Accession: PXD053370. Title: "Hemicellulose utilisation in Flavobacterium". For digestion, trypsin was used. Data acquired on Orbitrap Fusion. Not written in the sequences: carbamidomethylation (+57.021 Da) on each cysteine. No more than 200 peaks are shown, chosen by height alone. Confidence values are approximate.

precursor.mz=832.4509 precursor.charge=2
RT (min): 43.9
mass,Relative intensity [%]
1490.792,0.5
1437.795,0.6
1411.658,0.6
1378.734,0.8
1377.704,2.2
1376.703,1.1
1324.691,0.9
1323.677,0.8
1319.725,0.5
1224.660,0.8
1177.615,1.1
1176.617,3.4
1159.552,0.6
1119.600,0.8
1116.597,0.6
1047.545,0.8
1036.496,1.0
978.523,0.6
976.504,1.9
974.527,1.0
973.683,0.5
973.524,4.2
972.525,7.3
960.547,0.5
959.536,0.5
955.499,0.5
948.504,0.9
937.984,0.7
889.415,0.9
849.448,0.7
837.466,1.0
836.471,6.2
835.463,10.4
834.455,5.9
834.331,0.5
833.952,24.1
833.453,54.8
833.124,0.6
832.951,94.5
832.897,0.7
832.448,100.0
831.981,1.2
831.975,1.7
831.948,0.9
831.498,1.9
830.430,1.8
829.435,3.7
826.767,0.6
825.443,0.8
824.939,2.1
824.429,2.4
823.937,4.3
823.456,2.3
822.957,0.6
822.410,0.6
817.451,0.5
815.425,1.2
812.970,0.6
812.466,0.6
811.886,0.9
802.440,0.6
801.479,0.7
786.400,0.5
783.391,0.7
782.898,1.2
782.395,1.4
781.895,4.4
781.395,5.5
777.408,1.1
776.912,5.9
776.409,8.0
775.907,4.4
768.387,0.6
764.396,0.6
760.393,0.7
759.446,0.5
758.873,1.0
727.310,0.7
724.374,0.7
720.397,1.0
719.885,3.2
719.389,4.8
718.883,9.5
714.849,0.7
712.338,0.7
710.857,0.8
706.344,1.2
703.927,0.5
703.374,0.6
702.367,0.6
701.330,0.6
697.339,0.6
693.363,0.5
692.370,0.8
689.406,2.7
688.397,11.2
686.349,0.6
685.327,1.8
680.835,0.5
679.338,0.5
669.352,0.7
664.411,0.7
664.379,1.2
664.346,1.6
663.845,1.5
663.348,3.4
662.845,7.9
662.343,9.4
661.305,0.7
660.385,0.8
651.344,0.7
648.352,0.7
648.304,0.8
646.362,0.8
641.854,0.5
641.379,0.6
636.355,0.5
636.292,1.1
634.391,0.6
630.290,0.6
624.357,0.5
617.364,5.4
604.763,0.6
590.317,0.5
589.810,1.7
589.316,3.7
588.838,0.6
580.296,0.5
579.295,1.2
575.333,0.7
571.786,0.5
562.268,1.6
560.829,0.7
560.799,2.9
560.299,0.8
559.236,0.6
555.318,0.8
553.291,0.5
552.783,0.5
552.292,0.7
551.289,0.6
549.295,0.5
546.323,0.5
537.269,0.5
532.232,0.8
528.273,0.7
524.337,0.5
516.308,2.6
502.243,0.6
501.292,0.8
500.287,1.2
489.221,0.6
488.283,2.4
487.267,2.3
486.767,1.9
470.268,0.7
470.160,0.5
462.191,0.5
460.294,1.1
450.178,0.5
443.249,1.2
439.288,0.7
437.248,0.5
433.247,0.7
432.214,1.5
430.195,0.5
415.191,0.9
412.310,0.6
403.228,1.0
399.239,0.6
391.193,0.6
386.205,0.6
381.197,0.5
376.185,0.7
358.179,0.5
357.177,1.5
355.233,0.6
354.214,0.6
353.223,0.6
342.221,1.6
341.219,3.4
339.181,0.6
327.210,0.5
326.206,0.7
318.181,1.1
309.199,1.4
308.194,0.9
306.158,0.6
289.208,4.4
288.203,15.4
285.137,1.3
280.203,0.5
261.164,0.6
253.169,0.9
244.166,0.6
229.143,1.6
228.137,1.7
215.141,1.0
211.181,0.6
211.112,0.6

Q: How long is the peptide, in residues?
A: 14 residues in total.

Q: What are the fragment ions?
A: 288.203 y2 +IR | 403.228 y3 +D | 516.308 y4 +L | 617.364 y5 +T | 688.397 y6 +A | 835.463 y7 +F | 972.525 y8 +H | 486.767 y8²⁺ | 1119.600 y9 +F | 560.299 y9²⁺ | 1176.617 y10 +G | 1323.677 y11 +F | 662.343 y11²⁺ | 718.883 y12²⁺ +L | 775.907 y13²⁺ +N | 228.137 b2 +IN | 341.219 b3 +L | 488.283 b4 +F | 692.370 b6 +GF | 829.435 b7 +H | 976.504 b8 +F | 1047.545 b9 +A | 1376.703 b12 +TLD | 386.205 y3-NH3 | 817.451 y7-H2O | 955.499 y8-NH3 | 551.289 y9-H2O²⁺ | 470.268 b4-H2O | 528.273 b5-NH3 | 460.294 a4 | 664.379 a6 | 948.504 a8 | 823.456 precursor-H2O²⁺ | 823.937 precursor-NH3²⁺ | 832.448 precursor²⁺ | 285.137 internal-FH | 318.181 internal-LFG | 443.249 internal-TLDI | 489.221 internal-FGFH | 289.208 y2 iso1 | 342.221 b3 iso1 | 487.267 y8²⁺ iso1 | 662.845 y11²⁺ iso1 | 663.348 y11²⁺ iso2 | 663.845 y11²⁺ iso3 | 689.406 y6 iso1 | 719.389 y12²⁺ iso1 | 719.885 y12²⁺ iso2 | 776.409 y13²⁺ iso1 | 776.912 y13²⁺ iso2 | 777.408 y13²⁺ iso3 | 832.951 precursor²⁺ iso1 | 833.453 precursor²⁺ iso2 | 833.952 precursor²⁺ iso3 | 836.471 y7 iso1 | 973.524 y8 iso1 | 974.527 y8 iso2 | 1177.615 y10 iso1 | 1324.691 y11 iso1

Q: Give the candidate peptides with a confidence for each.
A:
1. INLFGFHFATLDIR 0.99

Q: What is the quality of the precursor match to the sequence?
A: Calculation gives m/z 832.4514, hence an error of -0.6 ppm.